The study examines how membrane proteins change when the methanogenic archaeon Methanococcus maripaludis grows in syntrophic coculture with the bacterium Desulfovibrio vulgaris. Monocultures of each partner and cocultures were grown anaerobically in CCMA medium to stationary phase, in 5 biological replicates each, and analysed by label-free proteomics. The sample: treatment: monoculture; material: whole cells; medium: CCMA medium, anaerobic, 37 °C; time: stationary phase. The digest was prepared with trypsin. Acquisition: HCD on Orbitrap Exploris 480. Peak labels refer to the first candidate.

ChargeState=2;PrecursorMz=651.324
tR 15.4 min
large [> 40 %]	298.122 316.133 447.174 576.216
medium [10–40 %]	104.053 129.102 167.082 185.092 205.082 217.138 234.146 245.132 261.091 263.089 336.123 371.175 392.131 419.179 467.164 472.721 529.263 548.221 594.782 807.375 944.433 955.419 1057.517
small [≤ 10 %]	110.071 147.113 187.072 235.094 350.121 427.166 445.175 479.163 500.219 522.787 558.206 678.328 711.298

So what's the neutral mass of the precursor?
(m/z − 1.00728) × 2 = 1300.633 Da.

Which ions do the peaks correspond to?
104.053 (imm M), 110.071 (imm H), 129.102 (y(1)-H2O), 147.113 (y(1)), 217.138 (a(2)), 234.146 (y(2)), 245.132 (b(2)), 472.721 (y(8)(2+)), 529.263 (y(9)(2+)), 594.782 (y(10)(2+)), 678.328 (y(6)), 807.375 (y(7)), 944.433 (y(8)), 955.419 (b(8)), 1057.517 (y(9))

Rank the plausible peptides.
IMIHEDTDISK
Reliability: very high, 99%

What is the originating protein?
Ribonuclease J (rnj, Q6M173, Methanococcus maripaludis), residues 39 to 49.

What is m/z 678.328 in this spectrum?
You are looking at y(6) at m/z 678.328, which corresponds to the last 6 residues (DTDISK), charge 1+.

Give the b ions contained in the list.
b2 and b8.

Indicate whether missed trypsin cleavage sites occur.
No, none.